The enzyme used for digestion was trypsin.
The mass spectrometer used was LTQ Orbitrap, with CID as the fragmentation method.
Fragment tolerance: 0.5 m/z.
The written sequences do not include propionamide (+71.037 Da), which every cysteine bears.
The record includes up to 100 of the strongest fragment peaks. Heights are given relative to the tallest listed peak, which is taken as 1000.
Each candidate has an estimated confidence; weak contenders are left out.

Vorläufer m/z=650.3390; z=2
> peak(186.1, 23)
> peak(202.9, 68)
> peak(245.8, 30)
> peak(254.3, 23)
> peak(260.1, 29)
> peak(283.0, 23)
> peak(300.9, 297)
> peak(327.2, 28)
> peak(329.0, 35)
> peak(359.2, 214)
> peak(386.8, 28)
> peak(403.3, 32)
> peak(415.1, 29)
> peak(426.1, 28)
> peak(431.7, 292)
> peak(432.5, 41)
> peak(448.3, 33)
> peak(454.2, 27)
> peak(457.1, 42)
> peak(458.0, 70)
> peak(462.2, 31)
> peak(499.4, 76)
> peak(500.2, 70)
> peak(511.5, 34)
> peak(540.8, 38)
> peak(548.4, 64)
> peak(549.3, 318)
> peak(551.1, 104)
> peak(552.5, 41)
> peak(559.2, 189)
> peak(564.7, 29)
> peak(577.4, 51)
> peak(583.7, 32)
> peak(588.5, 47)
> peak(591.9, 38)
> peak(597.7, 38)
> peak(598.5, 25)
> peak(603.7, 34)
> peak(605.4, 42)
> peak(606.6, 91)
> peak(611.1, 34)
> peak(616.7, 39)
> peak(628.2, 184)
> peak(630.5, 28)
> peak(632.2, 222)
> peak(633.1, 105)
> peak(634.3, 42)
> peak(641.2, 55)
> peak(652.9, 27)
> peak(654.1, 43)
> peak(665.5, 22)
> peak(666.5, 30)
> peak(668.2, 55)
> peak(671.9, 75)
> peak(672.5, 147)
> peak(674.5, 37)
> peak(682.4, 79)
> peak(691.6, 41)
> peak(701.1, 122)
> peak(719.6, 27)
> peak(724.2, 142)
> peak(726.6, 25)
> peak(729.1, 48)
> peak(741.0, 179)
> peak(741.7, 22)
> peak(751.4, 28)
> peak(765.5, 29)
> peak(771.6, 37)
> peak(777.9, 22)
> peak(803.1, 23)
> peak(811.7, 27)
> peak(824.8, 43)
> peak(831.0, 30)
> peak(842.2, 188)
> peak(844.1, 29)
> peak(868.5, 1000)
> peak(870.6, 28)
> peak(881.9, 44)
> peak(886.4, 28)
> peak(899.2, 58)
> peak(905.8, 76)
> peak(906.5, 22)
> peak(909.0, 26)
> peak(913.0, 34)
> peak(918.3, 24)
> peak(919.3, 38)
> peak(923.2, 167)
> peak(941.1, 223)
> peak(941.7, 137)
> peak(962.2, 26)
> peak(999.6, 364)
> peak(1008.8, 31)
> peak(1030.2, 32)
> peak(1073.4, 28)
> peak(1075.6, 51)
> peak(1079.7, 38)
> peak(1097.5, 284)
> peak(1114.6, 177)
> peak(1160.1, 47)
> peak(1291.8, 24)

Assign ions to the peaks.
y2 +PS = 202.9 | y3 +R = 359.2 | y5 +TV = 559.2 | y6 +L = 672.5 | y8 +PV = 868.5 | y9 +M = 999.6 | y10 +D = 1114.6 | b2 +NA = 186.1 | b3 +D = 300.9 | b6 +MPV = 628.2 | b7 +L = 741.0 | b8 +T = 842.2 | b10 +VR = 1097.5 | b10(2+) = 549.3 | b3-H2O = 283.0 | b4-NH3 = 415.1 | b6-NH3 = 611.1 | b7-NH3 = 724.2

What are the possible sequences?
1) NADMPVLTVRPS | high, 99%

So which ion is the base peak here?
The ion y8 gives the peak at m/z 868.5; it corresponds to the last 8 residues (PVLTVRPS), charge 1+.

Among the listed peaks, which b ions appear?
b2, b3, b6, b7, b8 and b10.

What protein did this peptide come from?
Universal stress protein (Defa_17720, A0ABQ0E902), residues 135 to 146.

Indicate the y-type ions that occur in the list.
y2, y3, y5, y6, y8, y9 and y10.